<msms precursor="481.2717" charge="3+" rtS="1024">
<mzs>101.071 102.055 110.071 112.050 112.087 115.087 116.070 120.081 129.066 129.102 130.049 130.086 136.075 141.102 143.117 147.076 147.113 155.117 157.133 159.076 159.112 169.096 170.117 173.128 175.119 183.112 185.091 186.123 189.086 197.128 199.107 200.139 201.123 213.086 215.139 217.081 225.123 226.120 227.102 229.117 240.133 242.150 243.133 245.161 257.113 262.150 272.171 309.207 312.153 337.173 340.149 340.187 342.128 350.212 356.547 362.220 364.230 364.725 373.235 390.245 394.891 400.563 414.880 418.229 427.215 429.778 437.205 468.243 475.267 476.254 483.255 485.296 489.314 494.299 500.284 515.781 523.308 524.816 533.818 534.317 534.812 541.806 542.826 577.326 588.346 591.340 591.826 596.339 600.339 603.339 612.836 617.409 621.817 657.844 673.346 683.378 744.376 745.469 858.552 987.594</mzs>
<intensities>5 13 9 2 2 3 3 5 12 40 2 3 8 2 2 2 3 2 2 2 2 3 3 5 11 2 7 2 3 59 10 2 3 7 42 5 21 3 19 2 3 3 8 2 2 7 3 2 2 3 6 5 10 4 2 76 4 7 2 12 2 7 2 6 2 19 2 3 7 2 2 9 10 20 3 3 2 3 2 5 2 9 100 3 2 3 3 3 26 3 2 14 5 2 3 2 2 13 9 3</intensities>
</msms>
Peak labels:
* 175.119 = y1
* 262.150 = y2
* 390.245 = y3
* 489.314 = y4
* 245.161 = y4^2+
* 617.409 = y5
* 309.207 = y5^2+
* 745.469 = y6
* 373.235 = y6^2+
* 858.552 = y7
* 429.778 = y7^2+
* 987.594 = y8
* 494.299 = y8^2+
* 542.826 = y9^2+
* 362.220 = y9^3+
* 600.339 = y10^2+
* 400.563 = y10^3+
* 243.133 = b2
* 364.230 = y6-18^2+
* 364.725 = y6-17^2+
* 485.296 = y8-18^2+
* 533.818 = y9-18^2+
* 534.317 = y9-17^2+
* 591.340 = y10-18^2+
* 591.826 = y10-17^2+
* 225.123 = b2-18
* 340.149 = b3-18
* 437.205 = b4-18
* 468.243 = b8-18^2+
* 102.055 = a1
* 215.139 = a2
* 475.267 = precursor-18^3+
* 185.091 = internal DP-28
* 199.107 = internal PE-28
* 201.123 = internal ID-28
* 213.086 = internal DP
* 227.102 = internal PE
* 229.117 = internal ID
* 242.150 = internal IQ
* 340.187 = internal PEI
* 342.128 = internal DPE
* 596.339 = internal PEIQK
* 101.071 = immonium Q
* 112.087 = immonium R-17
ID: EIDPEIQKVKSR
Probability: 0.99
Mods: none; Chemical formula: C62H108N18O21; Calculated monoisotopic mass: 1440.7936 Da; Error: -0.3 ppm; Bond coverage: 10 of 11; From protein: Keratin, type II cytoskeletal 1 (KRT1, P04264); Position in protein: 168-179; Organism: Homo sapiens; Order not fixed by the main ion series: E1-I2

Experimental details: The biological material was derived from Homo sapiens. The method of fragmentation was HCD.